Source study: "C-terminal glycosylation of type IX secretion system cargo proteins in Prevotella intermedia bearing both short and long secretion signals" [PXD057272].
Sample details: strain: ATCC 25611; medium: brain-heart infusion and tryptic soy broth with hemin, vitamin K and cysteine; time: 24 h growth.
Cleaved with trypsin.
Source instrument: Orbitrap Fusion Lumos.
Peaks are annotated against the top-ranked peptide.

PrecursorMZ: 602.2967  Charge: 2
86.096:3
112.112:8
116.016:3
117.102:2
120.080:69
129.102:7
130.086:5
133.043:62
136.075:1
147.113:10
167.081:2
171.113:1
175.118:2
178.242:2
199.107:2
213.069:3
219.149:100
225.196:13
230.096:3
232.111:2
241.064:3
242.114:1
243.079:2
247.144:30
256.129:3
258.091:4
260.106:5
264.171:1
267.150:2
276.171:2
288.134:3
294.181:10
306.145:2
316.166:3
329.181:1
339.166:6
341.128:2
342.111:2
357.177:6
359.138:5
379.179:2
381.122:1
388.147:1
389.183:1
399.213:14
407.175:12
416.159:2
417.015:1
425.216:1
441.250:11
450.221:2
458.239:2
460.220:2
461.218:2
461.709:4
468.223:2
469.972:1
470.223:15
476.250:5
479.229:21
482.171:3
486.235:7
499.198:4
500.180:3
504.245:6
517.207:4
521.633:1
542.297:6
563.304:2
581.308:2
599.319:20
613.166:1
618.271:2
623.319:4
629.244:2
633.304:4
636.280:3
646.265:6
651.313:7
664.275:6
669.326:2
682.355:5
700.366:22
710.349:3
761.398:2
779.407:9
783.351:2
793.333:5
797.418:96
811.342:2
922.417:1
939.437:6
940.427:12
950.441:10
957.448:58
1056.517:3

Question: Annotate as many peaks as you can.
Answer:
  147.113 y1 +K
  294.181 y2 +F
  441.250 y3 +F
  542.297 y4 +T
  599.319 y5 +G
  700.366 y6 +T
  797.418 y7 +P
  399.213 y7^2+
  957.448 y8 +C[Carbamidomethyl]
  479.229 y8^2+
  1056.517 y9 +V
  247.144 b2 +FV
  407.175 b3 +C[Carbamidomethyl]
  129.102 y1-18
  130.086 y1-17
  276.171 y2-18
  581.308 y5-18
  682.355 y6-18
  779.407 y7-18
  939.437 y8-18
  940.427 y8-17
  470.223 y8-18^2+
  219.149 a2
  379.179 a3
  171.113 PT-28 internal
  199.107 PT internal
  230.096 C[Carbamidomethyl]P-28 internal
  232.111 VC[Carbamidomethyl]-28 internal
  256.129 PTG internal
  258.091 C[Carbamidomethyl]P internal
  260.106 VC[Carbamidomethyl] internal
  288.134 GTF-18 internal
  306.145 GTF internal
  341.128 C[Carbamidomethyl]PT-18 internal
  357.177 PTGT internal
  359.138 C[Carbamidomethyl]PT internal
  416.159 C[Carbamidomethyl]PTG internal
  504.245 PTGTF internal
  651.313 PTGTFF internal
  120.080 imm F
  133.043 imm C(cam)

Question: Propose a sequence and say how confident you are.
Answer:
* FVC[Carbamidomethyl]PTGTFFK [99%]

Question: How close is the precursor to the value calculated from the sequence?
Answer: The m/z calculates to 602.2970, so the error is -0.5 ppm.

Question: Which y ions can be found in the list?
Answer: y1, y2, y3, y4, y5, y6, y7, y8 and y9.

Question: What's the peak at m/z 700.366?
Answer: Assignment for m/z 700.366: y6, i.e. the last 6 residues (TGTFFK), charge 1+.

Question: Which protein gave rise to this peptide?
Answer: Membrane bound regulatory protein, putative (PI172_2366, A0AAD1BK44), residues 344 to 353 (other genes whose proteins hold it: 12).